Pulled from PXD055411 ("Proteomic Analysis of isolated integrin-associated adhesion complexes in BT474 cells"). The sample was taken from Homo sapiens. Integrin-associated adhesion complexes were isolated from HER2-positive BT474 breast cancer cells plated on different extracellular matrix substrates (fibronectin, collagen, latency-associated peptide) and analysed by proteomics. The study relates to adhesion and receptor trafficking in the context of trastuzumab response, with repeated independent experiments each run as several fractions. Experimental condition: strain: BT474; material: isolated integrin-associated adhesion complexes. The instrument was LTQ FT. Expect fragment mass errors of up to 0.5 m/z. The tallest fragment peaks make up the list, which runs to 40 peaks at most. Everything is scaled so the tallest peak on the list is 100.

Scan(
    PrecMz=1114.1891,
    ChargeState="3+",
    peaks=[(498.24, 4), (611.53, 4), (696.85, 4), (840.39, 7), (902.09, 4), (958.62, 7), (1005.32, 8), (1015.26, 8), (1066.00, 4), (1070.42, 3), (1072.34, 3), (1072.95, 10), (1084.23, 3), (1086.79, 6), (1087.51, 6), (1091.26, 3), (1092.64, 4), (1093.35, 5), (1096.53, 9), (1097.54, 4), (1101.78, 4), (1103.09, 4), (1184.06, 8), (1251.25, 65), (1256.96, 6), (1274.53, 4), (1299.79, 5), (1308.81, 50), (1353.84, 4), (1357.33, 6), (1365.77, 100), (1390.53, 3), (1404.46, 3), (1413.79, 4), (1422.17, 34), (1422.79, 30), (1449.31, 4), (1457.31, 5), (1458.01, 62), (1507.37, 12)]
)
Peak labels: nothing assigned
Candidate sequences: no confident match
Precursor neutral mass: 3339.545 Da